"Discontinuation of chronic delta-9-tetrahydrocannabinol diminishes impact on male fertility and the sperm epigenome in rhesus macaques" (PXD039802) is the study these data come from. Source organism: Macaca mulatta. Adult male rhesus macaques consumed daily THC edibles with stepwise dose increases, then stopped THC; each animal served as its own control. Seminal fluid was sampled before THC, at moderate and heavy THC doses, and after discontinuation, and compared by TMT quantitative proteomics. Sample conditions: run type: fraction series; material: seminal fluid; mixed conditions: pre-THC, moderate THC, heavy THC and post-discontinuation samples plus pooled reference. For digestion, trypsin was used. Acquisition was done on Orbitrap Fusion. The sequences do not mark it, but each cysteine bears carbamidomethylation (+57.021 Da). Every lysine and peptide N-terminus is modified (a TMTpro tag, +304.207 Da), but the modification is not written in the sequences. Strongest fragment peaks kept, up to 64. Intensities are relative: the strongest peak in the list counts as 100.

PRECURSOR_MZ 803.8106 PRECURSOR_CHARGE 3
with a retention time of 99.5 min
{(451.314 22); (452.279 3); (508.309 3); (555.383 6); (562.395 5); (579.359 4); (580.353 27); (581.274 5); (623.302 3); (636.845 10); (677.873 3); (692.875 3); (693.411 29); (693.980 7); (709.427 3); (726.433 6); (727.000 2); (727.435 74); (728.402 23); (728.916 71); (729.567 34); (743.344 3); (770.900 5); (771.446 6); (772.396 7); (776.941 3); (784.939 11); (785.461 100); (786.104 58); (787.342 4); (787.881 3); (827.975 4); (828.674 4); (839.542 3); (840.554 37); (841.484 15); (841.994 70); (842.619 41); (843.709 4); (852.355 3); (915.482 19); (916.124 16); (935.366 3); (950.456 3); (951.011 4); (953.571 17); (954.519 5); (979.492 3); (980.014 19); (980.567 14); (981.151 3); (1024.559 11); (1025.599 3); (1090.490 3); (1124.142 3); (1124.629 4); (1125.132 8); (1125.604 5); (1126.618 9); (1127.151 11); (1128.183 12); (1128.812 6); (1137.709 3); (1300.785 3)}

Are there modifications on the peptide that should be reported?
No, there is none to report.

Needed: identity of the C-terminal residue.
K, that is, lysine.

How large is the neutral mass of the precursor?
Evaluating 3 × (m/z − 1.00728) gives 2408.410 Da.

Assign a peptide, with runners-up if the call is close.
NKEEYLALIFEK
Certainty: 99%

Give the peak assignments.
451.31 y1
580.35 y2
636.85 b5^2+
693.41 b6^2+
709.43 y3-H2O
727.44 y3
728.92 b7^2+
770.90 y10-H2O^2+
771.45 y10-NH3^2+
776.94 b8-NH3^2+
785.46 b8^2+
841.99 b9^2+
953.57 y5
980.01 b11^2+
980.57 b3
1137.71 y7
1300.79 y8

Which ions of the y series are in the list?
y1, y2, y3, y5, y7 and y8.

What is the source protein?
Sulfhydryl oxidase (QSOX1, H9YYW9), residues 183 to 194 (other genes whose proteins hold it: 1).